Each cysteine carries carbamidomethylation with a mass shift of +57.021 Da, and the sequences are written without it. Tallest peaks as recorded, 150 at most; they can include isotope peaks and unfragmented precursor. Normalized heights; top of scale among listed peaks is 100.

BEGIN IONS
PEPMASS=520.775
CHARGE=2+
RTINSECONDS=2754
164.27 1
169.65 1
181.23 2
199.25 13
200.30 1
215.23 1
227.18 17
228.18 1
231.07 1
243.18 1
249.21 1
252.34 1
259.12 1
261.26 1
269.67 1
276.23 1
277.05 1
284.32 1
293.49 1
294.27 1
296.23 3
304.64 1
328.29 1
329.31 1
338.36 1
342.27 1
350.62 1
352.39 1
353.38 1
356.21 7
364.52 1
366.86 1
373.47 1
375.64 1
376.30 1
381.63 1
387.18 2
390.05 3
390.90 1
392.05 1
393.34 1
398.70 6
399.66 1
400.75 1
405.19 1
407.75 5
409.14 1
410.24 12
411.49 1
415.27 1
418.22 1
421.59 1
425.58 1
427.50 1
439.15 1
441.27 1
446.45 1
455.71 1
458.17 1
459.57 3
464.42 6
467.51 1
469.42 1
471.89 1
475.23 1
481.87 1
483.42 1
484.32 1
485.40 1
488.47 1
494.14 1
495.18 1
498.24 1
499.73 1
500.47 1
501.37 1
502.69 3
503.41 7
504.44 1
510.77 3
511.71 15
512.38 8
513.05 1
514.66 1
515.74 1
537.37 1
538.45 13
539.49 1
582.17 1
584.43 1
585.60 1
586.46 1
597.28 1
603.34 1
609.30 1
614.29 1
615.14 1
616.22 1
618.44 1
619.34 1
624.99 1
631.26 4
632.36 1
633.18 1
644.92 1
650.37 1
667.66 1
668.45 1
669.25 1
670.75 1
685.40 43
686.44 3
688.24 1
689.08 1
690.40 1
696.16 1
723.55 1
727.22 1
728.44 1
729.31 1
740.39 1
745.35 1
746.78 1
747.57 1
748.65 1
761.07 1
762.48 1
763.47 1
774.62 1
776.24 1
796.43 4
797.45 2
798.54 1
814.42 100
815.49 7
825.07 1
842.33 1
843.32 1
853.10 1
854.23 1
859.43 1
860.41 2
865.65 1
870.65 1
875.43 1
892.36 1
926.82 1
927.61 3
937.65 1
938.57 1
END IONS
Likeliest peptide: LLEFQNDR[Label:13C(6)], firm
Mods: a heavy SILAC label on R8
Formula: C39[13C]6H71N13O15
Calculated monoisotopic mass: 1039.5394 Da
Neutral mass: 1039.535 Da
Residues the ladder does not order: none
Peak annotations:
m/z 814.42: y6
m/z 685.40: y5
m/z 227.18: b2
m/z 511.71: p-H2O^2
m/z 538.45: y4
m/z 199.25: a2
m/z 410.24: y3
m/z 815.49: y6 M+1
m/z 356.21: b3
m/z 503.41: b4
m/z 464.42: y7^2
m/z 407.75: y6^2
m/z 631.26: b5
m/z 796.43: y6-H2O
m/z 686.44: y5 M+1
m/z 296.23: y2
m/z 927.61: y7
m/z 181.23: y1
m/z 860.41: b7
m/z 504.44: b4 M+1
m/z 539.49: y4 M+1
m/z 632.36: b5 M+1

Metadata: Species: Mus musculus. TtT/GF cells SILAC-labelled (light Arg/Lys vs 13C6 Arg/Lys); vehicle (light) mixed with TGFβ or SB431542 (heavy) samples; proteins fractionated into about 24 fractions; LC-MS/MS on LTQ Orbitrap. Sample details: strain: TtT/GF; material: cultured cells; silac mix: vehicle (light) and TGFβ (heavy); fraction: fraction 3. Digested with trypsin. Spectrometer: LTQ Orbitrap. Expect fragment mass errors of up to 0.5 m/z.